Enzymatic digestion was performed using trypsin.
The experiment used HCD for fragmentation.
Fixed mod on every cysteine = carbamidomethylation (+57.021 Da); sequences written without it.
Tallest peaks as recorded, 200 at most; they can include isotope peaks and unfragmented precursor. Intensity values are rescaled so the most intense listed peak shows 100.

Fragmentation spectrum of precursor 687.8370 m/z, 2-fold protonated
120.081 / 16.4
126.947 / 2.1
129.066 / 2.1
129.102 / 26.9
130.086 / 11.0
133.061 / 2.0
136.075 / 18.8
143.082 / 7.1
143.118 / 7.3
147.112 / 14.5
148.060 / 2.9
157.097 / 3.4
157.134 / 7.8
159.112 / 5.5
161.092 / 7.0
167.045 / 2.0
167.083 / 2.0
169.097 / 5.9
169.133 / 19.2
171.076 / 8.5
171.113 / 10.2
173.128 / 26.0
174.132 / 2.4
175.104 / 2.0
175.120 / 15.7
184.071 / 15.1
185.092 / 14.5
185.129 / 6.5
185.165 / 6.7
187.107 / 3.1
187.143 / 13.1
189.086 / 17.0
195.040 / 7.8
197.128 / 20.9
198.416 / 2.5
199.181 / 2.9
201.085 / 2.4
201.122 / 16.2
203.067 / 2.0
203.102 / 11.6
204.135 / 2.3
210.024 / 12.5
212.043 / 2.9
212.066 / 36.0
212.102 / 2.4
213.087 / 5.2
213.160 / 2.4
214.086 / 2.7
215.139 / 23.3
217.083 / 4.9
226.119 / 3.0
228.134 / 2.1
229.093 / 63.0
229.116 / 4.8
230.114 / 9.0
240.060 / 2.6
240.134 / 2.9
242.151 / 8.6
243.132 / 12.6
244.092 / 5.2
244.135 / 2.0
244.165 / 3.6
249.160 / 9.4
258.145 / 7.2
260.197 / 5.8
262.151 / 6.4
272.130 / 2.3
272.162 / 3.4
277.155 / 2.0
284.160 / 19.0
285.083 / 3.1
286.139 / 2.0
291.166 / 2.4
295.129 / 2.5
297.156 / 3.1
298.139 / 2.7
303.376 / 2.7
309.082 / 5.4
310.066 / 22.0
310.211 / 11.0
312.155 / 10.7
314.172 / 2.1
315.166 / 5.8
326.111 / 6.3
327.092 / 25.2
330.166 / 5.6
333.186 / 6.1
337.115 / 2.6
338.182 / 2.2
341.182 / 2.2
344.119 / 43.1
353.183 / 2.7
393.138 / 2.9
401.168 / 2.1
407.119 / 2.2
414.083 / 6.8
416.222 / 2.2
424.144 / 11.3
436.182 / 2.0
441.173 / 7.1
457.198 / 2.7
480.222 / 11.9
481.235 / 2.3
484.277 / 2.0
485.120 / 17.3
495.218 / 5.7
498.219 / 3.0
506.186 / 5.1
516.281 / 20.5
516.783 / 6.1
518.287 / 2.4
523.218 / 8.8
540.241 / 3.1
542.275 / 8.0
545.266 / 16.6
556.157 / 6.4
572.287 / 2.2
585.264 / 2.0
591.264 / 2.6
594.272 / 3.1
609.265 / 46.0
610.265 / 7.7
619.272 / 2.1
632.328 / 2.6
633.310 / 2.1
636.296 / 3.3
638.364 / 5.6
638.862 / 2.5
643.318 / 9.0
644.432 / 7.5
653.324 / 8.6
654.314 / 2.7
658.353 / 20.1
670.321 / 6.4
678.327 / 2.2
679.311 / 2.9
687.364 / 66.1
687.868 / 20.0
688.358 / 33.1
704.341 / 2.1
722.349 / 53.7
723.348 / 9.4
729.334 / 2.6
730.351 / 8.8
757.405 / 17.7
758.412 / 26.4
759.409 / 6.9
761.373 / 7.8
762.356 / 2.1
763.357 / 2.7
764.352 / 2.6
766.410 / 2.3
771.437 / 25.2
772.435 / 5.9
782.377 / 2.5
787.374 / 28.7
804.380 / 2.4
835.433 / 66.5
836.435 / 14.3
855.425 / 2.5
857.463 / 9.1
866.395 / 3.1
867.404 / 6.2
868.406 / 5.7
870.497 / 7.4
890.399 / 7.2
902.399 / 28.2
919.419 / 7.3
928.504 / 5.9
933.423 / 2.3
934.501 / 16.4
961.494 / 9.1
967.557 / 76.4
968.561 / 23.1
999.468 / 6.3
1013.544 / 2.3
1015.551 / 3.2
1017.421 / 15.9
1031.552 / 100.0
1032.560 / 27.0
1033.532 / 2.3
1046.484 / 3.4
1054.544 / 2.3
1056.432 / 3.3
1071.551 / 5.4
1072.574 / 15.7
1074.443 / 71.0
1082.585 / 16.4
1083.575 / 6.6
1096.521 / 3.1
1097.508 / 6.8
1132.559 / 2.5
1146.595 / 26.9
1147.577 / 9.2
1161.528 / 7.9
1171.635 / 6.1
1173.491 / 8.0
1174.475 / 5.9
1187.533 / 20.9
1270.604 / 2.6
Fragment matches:
y1 +R 175.120
y2 +S 262.151
y3 +A 333.186
y4 +M[Oxidation] 480.222
y5 +E 609.265
y6 +I 722.349
y7 +L 835.433
y8 +V 934.501
y9 +P 1031.552
y9++ 516.281
b2 +NN 229.093
b3 +D 344.119
b4 +P 441.173
b5 +V 540.241
b6 +L 653.324
b7 +I 766.410
y4-CH4SO 416.222
y5-CH4SO 545.266
y6-CH4SO 658.353
y6-H2O 704.341
y7-CH4SO 771.437
y8-CH4SO 870.497
y9-CH4SO 967.557
y9-H2O 1013.544
y10-CH4SO 1082.585
b2-NH3 212.066
b3-H2O 326.111
b3-NH3 327.092
b4-NH3 424.144
b5-NH3 523.218
b6-NH3 636.296
int PVL 310.211
int DPV 312.155
y9++ 13C 516.783
y5 13C 610.265
y6 13C 723.348
y7-CH4SO 13C 772.435
y7 13C 836.435
y9-CH4SO 13C 968.561
y9 13C 1032.560
First choice: NNDPVLIEM[Oxidation]ASR
Certainty: 99%
Modified residues: oxidation on M9
Chemical formula: C56H95N17O21S
Monoisotopic mass: 1373.6609 Da
Precursor mass error: -1.1 ppm
Share of listed intensity explained: 40%
Order taken from the database: none